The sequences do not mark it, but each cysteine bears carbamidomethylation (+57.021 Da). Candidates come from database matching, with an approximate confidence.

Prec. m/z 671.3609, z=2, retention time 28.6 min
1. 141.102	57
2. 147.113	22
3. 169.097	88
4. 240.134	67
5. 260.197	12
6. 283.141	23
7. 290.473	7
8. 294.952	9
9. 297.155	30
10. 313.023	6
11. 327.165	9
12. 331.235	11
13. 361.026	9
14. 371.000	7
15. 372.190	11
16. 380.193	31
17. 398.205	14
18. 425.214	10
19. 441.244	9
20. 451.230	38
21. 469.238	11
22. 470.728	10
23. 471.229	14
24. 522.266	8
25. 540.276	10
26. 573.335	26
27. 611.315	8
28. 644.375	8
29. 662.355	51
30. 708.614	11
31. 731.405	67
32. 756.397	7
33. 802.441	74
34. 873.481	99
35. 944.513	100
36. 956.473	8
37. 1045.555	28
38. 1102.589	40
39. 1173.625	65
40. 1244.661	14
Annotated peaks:
147.113	y1 +K
260.197	y2 +I
331.235	y3 +A
573.335	y6 +NGA
644.375	y7 +A
731.405	y8 +S
802.441	y9 +A
873.481	y10 +A
944.513	y11 +A
1045.555	y12 +T
1102.589	y13 +G
1173.625	y14 +A
1244.661	y15 +A
169.097	b2 +PA
240.134	b3 +A
297.155	b4 +G
398.205	b5 +T
469.238	b6 +A
540.276	b7 +A
611.315	b8 +A
380.193	b5-H2O
451.230	b6-H2O
522.266	b7-H2O
141.102	a2
441.244	a6
662.355	p-H2O²⁺
Candidates: {"PAAGTAAASANGAAIK": "firm, 99%"}
Elemental formula: C56H96N18O20
Matched intensity: 88%
Backbone bonds with an ion: 13 of 15
From protein: Cyclin-dependent kinase inhibitor 1C (CDKN1C, P49918)
Position in protein: 250-265
Order taken from the database: N11-A13

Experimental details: Sampled organism(s): Homo sapiens. enzyme=trypsin. Peptides were fragmented with HCD.